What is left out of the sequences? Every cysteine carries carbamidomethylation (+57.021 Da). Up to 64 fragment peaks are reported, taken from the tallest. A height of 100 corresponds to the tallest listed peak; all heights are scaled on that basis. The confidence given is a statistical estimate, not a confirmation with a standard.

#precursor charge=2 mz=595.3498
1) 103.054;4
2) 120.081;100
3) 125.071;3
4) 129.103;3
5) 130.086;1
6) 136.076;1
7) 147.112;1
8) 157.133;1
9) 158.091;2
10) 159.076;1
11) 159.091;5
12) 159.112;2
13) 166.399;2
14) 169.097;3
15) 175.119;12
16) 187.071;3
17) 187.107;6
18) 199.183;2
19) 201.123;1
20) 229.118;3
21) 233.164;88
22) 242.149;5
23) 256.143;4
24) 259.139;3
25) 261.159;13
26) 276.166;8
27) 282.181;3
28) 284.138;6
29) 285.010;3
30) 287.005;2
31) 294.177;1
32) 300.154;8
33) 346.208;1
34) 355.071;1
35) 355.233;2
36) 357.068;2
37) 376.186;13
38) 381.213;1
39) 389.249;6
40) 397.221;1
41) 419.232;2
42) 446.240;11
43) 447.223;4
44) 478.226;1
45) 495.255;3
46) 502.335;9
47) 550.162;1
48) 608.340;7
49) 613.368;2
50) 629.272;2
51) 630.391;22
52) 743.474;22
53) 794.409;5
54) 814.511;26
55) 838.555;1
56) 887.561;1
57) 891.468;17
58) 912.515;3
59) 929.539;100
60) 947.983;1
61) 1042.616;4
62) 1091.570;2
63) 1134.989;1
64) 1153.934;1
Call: FIDALQLITR
Estimated probability: 99%
Precursor mass error: -1.4 ppm; Share of listed intensity explained: 80%; Bond coverage: 9 of 9; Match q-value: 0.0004; Neutral mass: 1188.685 Da
Ions assigned: 175.119 is y1, 276.166 is y2, 389.249 is y3, 502.335 is y4, 630.391 is y5, 743.474 is y6, 814.511 is y7, 929.539 is y8, 1042.616 is y9, 261.159 is b2, 376.186 is b3, 447.223 is b4, 158.091 is y1-NH3, 259.139 is y2-NH3, 613.368 is y5-NH3, 912.515 is y8-NH3, 233.164 is a2, 159.076 is int. DA-CO, 187.071 is int. DA, 201.123 is int. ID-CO, 229.118 is int. ID, 242.149 is int. LQ, 300.154 is int. IDA, 355.233 is int. LQL, 120.081 is Imm-F

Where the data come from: The proteins had been digested by trypsin. The spectra were recorded on Q Exactive. Fragment m/z values are singly charged equivalents where a charge could be assigned, and as recorded otherwise.